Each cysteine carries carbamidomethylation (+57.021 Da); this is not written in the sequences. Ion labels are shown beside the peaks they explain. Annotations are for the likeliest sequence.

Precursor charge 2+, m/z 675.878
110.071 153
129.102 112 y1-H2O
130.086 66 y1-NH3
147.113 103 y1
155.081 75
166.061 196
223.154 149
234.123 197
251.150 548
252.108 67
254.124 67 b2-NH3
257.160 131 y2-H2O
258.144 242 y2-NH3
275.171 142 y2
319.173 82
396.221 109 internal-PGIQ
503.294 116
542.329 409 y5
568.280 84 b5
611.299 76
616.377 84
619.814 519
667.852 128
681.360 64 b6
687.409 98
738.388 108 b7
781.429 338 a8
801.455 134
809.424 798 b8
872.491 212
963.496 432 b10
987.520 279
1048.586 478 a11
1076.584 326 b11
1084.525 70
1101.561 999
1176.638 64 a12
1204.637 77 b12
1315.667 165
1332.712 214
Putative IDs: {"NRAPELGAPGIQK": "very high"}
PTMs: none; Molecular formula: C58H99N19O18; Explained intensity: 48%; Bond coverage: 7 of 12; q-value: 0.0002; Residues whose order the peaks leave open: N1-E5, P9-G10

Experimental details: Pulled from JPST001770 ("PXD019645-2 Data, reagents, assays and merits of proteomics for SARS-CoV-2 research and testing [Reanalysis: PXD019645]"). Proteins were digested with trypsin. The instrument was Orbitrap Fusion Lumos.